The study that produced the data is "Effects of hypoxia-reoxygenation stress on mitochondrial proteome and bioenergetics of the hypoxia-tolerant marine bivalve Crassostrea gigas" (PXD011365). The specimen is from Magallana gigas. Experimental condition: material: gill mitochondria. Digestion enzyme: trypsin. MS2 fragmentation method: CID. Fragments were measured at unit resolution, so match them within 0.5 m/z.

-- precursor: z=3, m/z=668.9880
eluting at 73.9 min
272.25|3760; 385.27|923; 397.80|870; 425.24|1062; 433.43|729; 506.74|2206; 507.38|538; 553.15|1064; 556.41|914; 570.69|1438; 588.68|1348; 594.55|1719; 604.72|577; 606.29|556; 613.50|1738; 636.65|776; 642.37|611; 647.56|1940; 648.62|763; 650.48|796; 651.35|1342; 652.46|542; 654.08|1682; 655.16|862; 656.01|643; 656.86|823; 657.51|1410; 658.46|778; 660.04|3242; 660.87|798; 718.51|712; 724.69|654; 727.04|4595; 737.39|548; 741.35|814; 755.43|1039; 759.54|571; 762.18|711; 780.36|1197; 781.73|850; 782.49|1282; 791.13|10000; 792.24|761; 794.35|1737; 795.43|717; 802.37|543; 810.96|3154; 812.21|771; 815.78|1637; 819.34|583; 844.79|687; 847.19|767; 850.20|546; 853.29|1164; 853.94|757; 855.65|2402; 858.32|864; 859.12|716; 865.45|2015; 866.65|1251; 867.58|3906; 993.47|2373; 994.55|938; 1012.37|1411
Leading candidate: [Gln->pyro-Glu]-QLAEQNLNVFAM[Oxidation]DM[Oxidation]IPR
Posterior probability: 99%
Bond coverage: 12 of 16
Taxon: Magallana gigas
Order not shown by the fragments: Q1-A3, N6-L7, P16-R17
Assignments:
272.25: y2
385.27: y3
397.80: y6++
425.24: b4
433.43: y7++
506.74: y8++
553.15: b5
556.41: y9++
570.69: b10++
606.29: b11++
613.50: y10++
647.56: y5
648.62: y5 isotope
727.04: y12++
737.39: b13++
780.36: b7
791.13: y13++
794.35: y6
795.43: y6 isotope
810.96: b14++
855.65: y14++
865.45: y7
867.58: b15++
993.47: b9
994.55: b9 isotope
1012.37: y8